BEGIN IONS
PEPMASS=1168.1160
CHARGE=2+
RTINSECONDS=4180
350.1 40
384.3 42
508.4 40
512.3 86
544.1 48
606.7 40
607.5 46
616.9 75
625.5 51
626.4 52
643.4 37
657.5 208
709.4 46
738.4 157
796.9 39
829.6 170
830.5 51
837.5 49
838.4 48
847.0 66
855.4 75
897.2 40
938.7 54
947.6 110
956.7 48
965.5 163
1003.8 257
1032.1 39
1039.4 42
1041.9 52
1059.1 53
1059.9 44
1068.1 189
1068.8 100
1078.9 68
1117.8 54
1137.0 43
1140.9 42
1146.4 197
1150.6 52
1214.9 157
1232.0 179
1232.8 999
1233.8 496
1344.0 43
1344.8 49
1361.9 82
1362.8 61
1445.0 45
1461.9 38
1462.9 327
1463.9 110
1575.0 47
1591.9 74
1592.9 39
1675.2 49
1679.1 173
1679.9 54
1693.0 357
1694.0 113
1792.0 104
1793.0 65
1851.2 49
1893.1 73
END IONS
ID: TVELTVTETEPGIK[Label:13C(6)15N(2)]GDTATGATK[Label:13C(6)15N(2)] - 0.99
Molecular formula: C86[13C]12H167N21[15N]4O39
Theoretical neutral mass: 2334.2137 Da
Precursor mass error: +1.6 ppm
Bonds covered: 15 of 22
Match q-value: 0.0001
From protein: Elongation factor P (efp, A6QH73)
Taxon: Staphylococcus aureus
Precursor neutral mass: 2334.217 Da
Interpreted peaks: 1232.8 = y13, 1233.8 = y13 isotope, 1693.0 = y17, 1462.9 = y15, 1003.8 = y20^2, 657.5 = y7, 1068.1 = y21^2, 1679.1 = b16, 829.6 = y9, 965.5 = y10, 1214.9 = y13-18, 1694.0 = y17 isotope, 1463.9 = y15 isotope, 1792.0 = y18, 1361.9 = y14, 616.9 = y13^2, 1591.9 = y16, 1893.1 = y19, 1078.9 = y11, 847.0 = y17^2, 1793.0 = y18 isotope, 1362.8 = y14 isotope, 1679.9 = b16 isotope, 1059.1 = y21-18^2, 830.5 = y9 isotope, 625.5 = b6-18, 1851.2 = b18, 1344.8 = y14-17, 956.7 = b9-18, 1575.0 = y16-17, 1445.0 = y15-18, 384.3 = y4, 1592.9 = y16 isotope, 643.4 = b6

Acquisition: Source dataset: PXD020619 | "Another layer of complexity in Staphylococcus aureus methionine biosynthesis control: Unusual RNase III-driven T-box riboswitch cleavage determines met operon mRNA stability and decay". This one is from Staphylococcus aureus subsp. aureus str. Newman. Enzymatic digestion was performed using trypsin. Precursor fragmentation: CID. Fragments were measured at unit resolution, so match them within 0.5 m/z.